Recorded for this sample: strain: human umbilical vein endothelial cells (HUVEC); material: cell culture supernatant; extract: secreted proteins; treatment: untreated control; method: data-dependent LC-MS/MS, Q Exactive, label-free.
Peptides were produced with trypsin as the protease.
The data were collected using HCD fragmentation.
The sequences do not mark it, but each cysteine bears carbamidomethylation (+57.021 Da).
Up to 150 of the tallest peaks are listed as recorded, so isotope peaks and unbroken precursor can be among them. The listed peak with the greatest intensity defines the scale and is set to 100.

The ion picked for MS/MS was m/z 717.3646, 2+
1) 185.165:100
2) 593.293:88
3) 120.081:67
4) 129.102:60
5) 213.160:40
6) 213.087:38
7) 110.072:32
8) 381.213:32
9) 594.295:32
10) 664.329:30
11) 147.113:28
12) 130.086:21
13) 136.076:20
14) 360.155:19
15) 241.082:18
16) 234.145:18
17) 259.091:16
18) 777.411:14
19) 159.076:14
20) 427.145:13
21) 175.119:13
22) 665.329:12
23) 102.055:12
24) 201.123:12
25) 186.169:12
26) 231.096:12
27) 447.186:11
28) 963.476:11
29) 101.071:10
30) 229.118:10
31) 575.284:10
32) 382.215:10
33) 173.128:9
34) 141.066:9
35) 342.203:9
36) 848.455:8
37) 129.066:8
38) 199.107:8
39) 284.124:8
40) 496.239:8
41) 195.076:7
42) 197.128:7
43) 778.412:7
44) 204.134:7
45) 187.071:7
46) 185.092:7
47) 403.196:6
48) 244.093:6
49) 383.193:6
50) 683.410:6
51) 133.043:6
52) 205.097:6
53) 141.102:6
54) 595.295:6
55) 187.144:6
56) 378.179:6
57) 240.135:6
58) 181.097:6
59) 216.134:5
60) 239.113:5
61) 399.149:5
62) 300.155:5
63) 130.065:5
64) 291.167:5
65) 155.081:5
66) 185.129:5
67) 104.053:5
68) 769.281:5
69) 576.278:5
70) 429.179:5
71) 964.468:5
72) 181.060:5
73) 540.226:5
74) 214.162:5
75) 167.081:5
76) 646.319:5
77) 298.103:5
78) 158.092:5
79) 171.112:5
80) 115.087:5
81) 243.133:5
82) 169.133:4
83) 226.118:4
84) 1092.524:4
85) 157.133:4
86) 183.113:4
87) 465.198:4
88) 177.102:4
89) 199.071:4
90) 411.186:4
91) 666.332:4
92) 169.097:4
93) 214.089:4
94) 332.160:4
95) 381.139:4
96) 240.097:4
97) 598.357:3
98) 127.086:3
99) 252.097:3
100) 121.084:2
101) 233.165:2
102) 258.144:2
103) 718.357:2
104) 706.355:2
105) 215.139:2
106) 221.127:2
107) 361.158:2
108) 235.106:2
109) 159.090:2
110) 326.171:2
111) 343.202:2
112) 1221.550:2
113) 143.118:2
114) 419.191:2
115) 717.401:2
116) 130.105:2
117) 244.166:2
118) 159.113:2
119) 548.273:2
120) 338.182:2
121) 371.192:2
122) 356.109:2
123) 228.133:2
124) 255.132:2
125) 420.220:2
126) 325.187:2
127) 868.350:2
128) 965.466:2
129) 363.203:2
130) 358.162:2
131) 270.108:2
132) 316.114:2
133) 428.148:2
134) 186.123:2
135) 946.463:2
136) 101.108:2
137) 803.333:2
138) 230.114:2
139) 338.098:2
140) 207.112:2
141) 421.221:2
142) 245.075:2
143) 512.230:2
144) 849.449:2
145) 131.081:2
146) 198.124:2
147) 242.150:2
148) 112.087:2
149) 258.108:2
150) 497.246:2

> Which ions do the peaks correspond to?
101.108: imm(K), 102.055: imm(E), 120.081: imm(F), 121.084: imm(F) 13C, 129.102: y1-H2O, 130.086: y1-NH3, 130.105: y1-H2O 13C, 141.102: internal AP-CO, 147.113: y1, 157.133: internal AL-CO, 159.076: internal N(deam)A-CO, 169.097: internal AP, 185.092: internal PD-CO, 185.129: internal AL, 185.165: a2, 186.169: a2 13C, 187.071: internal N(deam)A, 201.123: internal VE-CO, 207.112: internal FS-CO, 213.087: internal PD, 213.160: b2, 214.089: internal PD 13C, 214.162: b2 13C, 216.134: y2-H2O, 229.118: internal VE, 231.096: internal EE-CO, 234.145: y2, 235.106: internal FS, 241.082: internal EE-H2O, 245.075: internal EN(deam), 259.091: internal EE, 284.124: internal APD, 298.103: internal EN(deam)A-H2O, 300.155: internal N(deam)AL, 316.114: internal EN(deam)A, 342.203: b3, 358.162: internal VEE, 360.155: internal PDF, 361.158: internal PDF 13C, 363.203: y3-H2O, 371.192: internal N(deam)ALA, 381.213: y3, 382.215: y3 13C, 447.186: internal PDFS, 496.239: y4, 497.246: y4 13C, 575.284: y5-H2O, 593.293: y5, 594.295: y5 13C, 595.295: y5 13C2, 646.319: y6-H2O, 664.329: y6, 665.329: y6 13C, 666.332: y6 13C2, 777.411: y7, 778.412: y7 13C, 848.455: y8, 963.476: y9, 1092.524: y10

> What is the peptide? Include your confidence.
{"LVEEN(deam)ALAPDFSK": "99%"}

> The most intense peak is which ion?
At m/z 185.165 the ion is a2, which denotes the first 2 residues (LV), charge 1+, minus CO.

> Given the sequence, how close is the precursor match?
theoretical_mz=717.3616; error=+4.2 ppm.

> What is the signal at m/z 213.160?
It is b2 at m/z 213.160: the first 2 residues (LV), charge 1+.